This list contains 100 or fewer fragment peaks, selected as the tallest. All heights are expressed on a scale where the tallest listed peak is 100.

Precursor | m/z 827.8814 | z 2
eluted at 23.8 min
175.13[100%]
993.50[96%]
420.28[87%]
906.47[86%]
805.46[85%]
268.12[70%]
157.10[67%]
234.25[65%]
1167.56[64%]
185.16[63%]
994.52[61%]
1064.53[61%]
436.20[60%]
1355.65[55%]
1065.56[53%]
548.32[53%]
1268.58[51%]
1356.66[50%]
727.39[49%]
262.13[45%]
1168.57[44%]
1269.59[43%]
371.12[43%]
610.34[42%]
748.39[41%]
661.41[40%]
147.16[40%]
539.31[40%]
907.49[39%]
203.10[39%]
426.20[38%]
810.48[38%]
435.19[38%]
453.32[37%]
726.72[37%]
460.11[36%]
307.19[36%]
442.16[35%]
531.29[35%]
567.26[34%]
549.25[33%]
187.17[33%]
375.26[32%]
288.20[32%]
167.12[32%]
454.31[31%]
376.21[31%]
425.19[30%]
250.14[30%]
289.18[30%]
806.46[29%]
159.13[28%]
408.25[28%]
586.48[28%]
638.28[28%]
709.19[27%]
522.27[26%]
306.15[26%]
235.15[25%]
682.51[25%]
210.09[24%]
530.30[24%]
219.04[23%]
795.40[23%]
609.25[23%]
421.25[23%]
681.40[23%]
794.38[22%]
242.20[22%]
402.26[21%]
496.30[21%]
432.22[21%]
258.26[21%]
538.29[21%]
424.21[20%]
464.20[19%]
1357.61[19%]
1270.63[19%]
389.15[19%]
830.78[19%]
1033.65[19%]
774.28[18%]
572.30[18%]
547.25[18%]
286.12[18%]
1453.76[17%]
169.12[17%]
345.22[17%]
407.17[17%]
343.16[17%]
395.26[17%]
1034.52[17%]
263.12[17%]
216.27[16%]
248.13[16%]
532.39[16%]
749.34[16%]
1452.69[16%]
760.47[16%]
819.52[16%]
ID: MAPSTCASTGSLQWSK - 0.99
Formula: C69H111N19O24S2
Calculated mass: 1653.7491 Da
Precursor mass error: -0.5 ppm
Intensity explained: 41%
Protein: Disintegrin and metalloproteinase domain-containing protein 10 (Adam10, O35598)
Species: Mus musculus
Assignments: 147.16 y1 | 159.13 Imm-W | 175.13 a2 | 185.16 b2-H2O | 203.10 b2 | 234.25 y2 | 402.26 y3-H2O | 420.28 y3 | 421.25 y3 iso1 | 530.30 y4-H2O | 548.32 y4 | 661.41 y5 | 748.39 y6 | 805.46 y7 | 806.46 y7 iso1 | 906.47 y8 | 907.49 y8 iso1 | 993.50 y9 | 994.52 y9 iso1 | 1064.53 y10 | 1167.56 y11 | 1168.57 y11 iso1 | 1268.58 y12 | 1269.59 y12 iso1 | 1355.65 y13 | 1356.66 y13 iso1 | 1452.69 y14 | 1453.76 y14 iso1

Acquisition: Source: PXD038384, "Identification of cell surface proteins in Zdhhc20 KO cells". Material from Mus musculus was analysed. Conditions of this sample: material: pancreatic cancer cells; genotype: wild type (parental); extract: cell surface biotinylation enrichment. Protease used: trypsin. Instrument = Orbitrap Fusion Lumos; fragmentation = HCD. Fragment tolerance: 0.5 m/z.